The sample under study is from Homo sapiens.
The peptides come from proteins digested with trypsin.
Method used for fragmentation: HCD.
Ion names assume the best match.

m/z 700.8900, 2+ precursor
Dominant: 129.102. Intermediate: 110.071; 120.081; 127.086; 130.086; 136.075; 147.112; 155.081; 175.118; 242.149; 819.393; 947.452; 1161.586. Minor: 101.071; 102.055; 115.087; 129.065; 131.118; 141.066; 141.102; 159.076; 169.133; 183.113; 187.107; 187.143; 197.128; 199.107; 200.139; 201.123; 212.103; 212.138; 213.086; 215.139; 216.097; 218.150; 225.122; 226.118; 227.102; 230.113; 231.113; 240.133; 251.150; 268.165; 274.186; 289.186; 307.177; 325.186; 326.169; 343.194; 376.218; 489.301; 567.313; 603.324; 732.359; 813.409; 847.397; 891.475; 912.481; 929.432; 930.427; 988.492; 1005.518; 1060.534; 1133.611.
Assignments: 147.112 y1 +K, 218.150 y2 +A, 289.186 y3 +A, 376.218 y4 +S, 489.301 y5 +I, 891.475 y9, 1005.518 y10 +N, 1133.611 y11 +K, 567.313 y11^2, 155.081 b2 +GP, 268.165 b3 +L, 813.409 b8, 912.481 b9 +V, 129.102 y1-H2O, 130.086 y1-NH3, 200.139 y2-H2O, 201.123 y2-NH3, 343.194 y7-H2O^2, 988.492 y10-NH3, 127.086 a2, 212.103 internal-SAA-H2O, 230.113 internal-SAA
Likeliest peptide: GPLKNTSDVISAAK
ID confidence: high, 99%
Modified residues: none | Share of listed intensity explained: 46%